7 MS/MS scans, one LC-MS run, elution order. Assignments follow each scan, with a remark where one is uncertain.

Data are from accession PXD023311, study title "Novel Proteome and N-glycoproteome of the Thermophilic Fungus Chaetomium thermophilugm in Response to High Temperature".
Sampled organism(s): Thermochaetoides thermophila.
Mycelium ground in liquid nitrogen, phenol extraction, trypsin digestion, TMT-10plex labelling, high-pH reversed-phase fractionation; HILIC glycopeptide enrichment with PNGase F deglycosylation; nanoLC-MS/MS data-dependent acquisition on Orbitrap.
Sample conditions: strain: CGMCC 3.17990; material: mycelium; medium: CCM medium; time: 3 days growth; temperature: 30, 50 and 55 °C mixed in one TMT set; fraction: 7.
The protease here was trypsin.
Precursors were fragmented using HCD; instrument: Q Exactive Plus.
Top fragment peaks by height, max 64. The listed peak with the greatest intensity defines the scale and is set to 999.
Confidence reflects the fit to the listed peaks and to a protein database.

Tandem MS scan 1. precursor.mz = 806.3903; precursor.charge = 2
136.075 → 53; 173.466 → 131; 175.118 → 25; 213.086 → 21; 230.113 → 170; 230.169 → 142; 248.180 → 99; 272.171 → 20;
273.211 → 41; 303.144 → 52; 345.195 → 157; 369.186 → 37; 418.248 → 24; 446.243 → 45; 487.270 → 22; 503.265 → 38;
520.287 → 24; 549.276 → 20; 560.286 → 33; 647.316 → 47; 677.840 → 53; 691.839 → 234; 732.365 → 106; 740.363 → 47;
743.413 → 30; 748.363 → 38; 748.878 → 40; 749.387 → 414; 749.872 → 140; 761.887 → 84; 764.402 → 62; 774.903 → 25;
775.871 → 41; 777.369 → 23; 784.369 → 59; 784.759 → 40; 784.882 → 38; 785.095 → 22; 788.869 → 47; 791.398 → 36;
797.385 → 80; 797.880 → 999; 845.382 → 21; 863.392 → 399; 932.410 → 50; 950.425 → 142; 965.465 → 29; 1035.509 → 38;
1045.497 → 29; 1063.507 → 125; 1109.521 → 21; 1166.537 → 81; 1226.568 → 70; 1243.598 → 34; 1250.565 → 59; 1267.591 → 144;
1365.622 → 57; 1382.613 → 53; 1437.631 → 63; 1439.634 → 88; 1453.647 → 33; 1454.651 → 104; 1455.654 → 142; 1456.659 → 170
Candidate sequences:
* [TMT6plex]-DTGGSTDSIYRPN, probability 99%
Formula: C64[13C]4H107N18[15N]O26; Calculated mass: 1610.7739 Da; Share of listed intensity explained: 68%; Protein's organism: Chaetomium thermophilum
Matched peaks: 230.11: y2 +PN, 549.28: y4 +YR, 749.39: y6 +SI, 965.47: y8 +TD, 1109.52: y10 +GS, 1166.54: y11 +G, 1267.59: y12 +T, 345.20: b1 +[TMT6plex]-D, 446.24: b2 +T, 503.27: b3 +G, 560.29: b4 +G, 647.32: b5 +S, 748.36: b6 +T, 863.39: b7 +D, 950.43: b8 +S, 1063.51: b9 +I, 1226.57: b10 +Y, 691.84: b11^2 +R, 740.36: b12^2 +P, 213.09: y2-17, 369.19: y3-17, 732.37: y6-17, 1250.57: y12-17, 845.38: b7-18, 932.41: b8-18, 1045.50: b9-18, 418.25: a2, 1035.51: a9, 797.39: p-18^2, 797.88: p-17^2, 520.29: internal SIYR, 136.08: immonium Y, 230.17: intact tag

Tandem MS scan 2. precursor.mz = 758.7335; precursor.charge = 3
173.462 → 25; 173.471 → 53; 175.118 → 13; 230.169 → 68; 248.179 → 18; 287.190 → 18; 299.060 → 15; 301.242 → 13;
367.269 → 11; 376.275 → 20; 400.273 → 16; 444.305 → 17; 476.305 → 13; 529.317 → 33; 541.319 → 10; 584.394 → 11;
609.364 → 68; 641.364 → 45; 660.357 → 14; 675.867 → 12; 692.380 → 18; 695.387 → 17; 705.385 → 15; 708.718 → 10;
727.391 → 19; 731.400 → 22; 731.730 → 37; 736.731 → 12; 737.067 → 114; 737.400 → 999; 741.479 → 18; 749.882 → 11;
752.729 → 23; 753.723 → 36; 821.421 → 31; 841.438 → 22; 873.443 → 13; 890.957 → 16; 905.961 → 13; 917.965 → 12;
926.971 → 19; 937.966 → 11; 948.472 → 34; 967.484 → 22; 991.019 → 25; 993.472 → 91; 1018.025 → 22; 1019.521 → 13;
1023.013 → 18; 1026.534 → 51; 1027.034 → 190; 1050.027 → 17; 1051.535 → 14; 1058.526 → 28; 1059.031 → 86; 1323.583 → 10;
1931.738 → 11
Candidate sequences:
* [TMT6plex]-GIEYEGN[Deamidated]GGSEAM[Oxidation]K[TMT6plex]K[TMT6plex], probability 90%
Formula: C89[13C]12H163N20[15N]3O33S; Calculated mass: 2273.1818 Da; Share of listed intensity explained: 60%; Protein's organism: Chaetomium thermophilum
Matched peaks: 376.28: y1 +K[TMT6plex], 367.27: y2^2 +K[TMT6plex], 476.31: y4^2 +AM[Oxidation], 641.36: y8^2, 727.39: y10^2 +GN[Deamidated], 873.44: y12^2 +YE, 937.97: y13^2 +E, 287.19: b1 +[TMT6plex]-G, 400.27: b2 +I, 529.32: b3 +E, 692.38: b4 +Y, 821.42: b5 +E, 993.47: b7 +GN[Deamidated], 1323.58: b11, 444.31: y4-64^2, 609.36: y8-64^2, 695.39: y10-64^2, 841.44: y12-64^2, 905.96: y13-64^2, 737.40: p-64^3, 752.73: p-18^3, 230.17: intact tag

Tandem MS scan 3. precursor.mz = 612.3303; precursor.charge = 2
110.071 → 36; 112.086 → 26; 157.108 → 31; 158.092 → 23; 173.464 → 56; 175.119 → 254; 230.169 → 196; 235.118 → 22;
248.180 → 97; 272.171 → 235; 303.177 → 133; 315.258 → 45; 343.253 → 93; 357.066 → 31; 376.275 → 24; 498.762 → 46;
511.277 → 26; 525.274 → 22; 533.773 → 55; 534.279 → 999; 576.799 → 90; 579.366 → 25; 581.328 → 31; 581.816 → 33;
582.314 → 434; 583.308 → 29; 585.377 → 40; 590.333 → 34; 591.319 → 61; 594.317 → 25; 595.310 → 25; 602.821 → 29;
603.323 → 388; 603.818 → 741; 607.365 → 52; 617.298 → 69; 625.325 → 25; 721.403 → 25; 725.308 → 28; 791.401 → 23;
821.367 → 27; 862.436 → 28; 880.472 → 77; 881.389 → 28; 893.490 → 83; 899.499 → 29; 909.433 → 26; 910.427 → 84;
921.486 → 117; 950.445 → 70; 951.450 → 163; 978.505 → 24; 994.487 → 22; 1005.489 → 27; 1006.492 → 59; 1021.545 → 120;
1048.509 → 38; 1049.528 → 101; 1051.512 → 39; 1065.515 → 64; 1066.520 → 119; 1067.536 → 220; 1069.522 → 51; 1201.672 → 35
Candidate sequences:
* [TMT6plex]-IIENAEGAR plus a sodium ion in place of a proton (+21.982 Da), site not determined, probability 90%
Protein's organism: Chaetomium thermophilum
Matched peaks: 175.12: y1 +R, 303.18: y3 +GA, 617.30: y6 +NAE, 343.25: b1 +[TMT6plex]-I, 607.37: b3 +IE[Cation:Na], 721.40: b4 +N, 921.49: b6 +AE, 978.51: b7 +G, 157.11: y1-18, 158.09: y1-17, 315.26: a1, 579.37: a3, 893.49: a6, 603.32: p-18^2, 603.82: p-17^2, 112.09: immonium R-17, 230.17: intact tag

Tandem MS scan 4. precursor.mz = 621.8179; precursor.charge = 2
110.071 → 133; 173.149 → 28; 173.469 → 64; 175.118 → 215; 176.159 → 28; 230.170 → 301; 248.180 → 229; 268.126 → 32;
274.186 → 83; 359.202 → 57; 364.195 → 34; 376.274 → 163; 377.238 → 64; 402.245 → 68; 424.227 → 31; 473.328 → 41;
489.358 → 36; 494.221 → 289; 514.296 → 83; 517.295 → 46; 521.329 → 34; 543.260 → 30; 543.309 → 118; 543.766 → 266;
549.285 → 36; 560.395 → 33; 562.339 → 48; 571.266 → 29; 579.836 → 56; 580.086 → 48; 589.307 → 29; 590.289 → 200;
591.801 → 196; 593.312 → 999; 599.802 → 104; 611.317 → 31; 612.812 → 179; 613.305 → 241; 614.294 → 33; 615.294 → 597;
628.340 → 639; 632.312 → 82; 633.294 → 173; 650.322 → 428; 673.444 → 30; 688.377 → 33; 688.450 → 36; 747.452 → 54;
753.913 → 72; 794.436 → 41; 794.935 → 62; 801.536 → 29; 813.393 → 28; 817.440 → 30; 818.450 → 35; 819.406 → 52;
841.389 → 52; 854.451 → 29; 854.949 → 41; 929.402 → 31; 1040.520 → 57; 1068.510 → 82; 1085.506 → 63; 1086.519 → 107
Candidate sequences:
* [TMT6plex]-FTDPEVQR with a sodium ion in place of a proton (+21.982 Da) (unlocalised), probability 90%
Protein's organism: Chaetomium thermophilum
Matched peaks: 175.12: y1 +R, 402.25: y3 +VQ, 650.32: y5 +PE[Cation:Na], 377.24: b1 +[TMT6plex]-F, 593.31: b3 +TD, 841.39: b5 +PE[Cation:Na], 1068.51: b7 +VQ, 632.31: y5-18, 633.29: y5-17, 813.39: a5, 1040.52: a7, 612.81: p-18^2, 613.31: p-17^2, 230.17: intact tag

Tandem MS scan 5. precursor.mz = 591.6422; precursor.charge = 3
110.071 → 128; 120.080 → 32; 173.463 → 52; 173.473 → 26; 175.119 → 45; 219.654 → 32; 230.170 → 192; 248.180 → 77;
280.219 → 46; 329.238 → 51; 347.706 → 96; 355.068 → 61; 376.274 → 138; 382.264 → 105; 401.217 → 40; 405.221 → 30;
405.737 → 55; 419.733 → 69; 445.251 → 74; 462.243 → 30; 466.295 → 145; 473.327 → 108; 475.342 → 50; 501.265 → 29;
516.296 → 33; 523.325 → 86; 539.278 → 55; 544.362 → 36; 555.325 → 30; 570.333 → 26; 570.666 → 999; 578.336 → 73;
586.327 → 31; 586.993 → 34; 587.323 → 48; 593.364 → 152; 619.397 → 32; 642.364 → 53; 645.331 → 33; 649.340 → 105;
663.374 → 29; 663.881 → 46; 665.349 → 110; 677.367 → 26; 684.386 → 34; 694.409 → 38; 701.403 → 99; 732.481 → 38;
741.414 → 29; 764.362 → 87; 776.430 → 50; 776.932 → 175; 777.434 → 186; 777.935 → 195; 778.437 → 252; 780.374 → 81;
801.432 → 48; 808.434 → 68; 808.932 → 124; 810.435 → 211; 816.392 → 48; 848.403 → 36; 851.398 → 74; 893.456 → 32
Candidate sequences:
* [TMT6plex]-VHLDNNSN[Deamidated]GFGAAAR, probability 50%
Matched peaks: 175.12: y1 +R, 445.25: y5, 649.34: y7 +GF, 764.36: y8 +N[Deamidated], 851.40: y9 +S, 329.24: b1 +[TMT6plex]-V, 466.30: b2 +H, 694.41: b4 +LD, 347.71: b4^2, 110.07: immonium H, 120.08: immonium F, 230.17: intact tag

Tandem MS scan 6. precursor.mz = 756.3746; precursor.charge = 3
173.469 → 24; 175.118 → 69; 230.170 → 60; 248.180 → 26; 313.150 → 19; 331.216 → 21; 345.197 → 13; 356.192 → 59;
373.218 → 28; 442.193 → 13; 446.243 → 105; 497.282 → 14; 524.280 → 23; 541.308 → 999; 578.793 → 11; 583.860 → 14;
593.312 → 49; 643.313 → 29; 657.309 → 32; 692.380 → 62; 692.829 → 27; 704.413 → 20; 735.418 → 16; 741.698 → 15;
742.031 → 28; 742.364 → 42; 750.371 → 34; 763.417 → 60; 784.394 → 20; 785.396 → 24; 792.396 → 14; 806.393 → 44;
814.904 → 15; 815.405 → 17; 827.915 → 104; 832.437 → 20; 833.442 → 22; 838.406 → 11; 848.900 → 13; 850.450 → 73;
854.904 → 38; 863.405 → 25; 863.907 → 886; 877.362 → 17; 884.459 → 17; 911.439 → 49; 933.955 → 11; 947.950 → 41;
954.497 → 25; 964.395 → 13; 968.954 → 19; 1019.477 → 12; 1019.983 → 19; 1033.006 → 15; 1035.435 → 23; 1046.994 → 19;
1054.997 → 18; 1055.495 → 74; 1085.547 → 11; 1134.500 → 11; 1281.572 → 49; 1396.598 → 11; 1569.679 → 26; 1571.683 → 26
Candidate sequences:
* [TMT6plex]-TDFVASPSQEAVQDPAPTR with a sodium ion in place of a proton (+21.982 Da); the site is not settled, probability 90%
Protein's organism: Chaetomium thermophilum
Matched peaks: 175.12: y1 +R, 373.22: y3 +PT, 541.31: y5 +PA, 784.39: y7 +QD, 954.50: y9 +AV, 911.44: y17^2, 968.95: y18^2 +D, 331.22: b1 +[TMT6plex]-T, 446.24: b2 +D, 593.31: b3 +F, 692.38: b4 +V, 763.42: b5 +A, 850.45: b6 +S, 356.19: y3-17, 524.28: y5-17, 832.44: b6-18, 735.42: a5, 750.37: p-18^3, 313.15: internal PSQ, 230.17: intact tag

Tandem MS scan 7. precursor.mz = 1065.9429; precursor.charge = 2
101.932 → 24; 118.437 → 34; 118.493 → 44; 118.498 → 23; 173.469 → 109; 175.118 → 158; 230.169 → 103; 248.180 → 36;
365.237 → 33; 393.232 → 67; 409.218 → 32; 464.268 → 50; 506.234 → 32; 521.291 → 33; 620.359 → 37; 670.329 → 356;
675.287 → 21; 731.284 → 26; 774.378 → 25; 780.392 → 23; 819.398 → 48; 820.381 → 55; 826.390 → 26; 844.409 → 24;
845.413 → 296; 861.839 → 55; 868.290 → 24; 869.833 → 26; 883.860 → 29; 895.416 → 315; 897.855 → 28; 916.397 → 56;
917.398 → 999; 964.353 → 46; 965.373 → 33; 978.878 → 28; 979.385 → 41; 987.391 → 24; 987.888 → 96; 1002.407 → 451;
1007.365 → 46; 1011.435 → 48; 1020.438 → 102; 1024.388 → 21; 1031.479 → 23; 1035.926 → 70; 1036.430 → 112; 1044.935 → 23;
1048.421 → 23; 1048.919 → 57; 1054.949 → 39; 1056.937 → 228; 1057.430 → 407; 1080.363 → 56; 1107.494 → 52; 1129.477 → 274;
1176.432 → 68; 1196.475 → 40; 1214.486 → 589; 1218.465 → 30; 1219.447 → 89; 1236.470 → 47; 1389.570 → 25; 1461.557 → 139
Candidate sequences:
* [TMT6plex]-YAGVC[Carbamidomethyl]DPDGC[Carbamidomethyl]DFNAYR, carrying a sodium ion in place of a proton (+21.982 Da) at an undetermined site, probability 90%
Protein's organism: Chaetomium thermophilum
Matched peaks: 175.12: y1 +R, 409.22: y3 +AY, 670.33: y5 +FN, 1002.41: y8 +GC[Carbamidomethyl]D, 1214.49: y10 +PD, 869.83: y15^2, 393.23: b1 +[TMT6plex]-Y, 464.27: b2 +A, 521.29: b3 +G, 620.36: b4 +V, 780.39: b5 +C[Carbamidomethyl], 917.40: b6 +D[Cation:Na], 1129.48: b8 +PD, 1461.56: b11 +GC[Carbamidomethyl]D, 506.23: y4-17, 1196.48: y10-18, 365.24: a1, 1056.94: p-18^2, 1057.43: p-17^2, 230.17: intact tag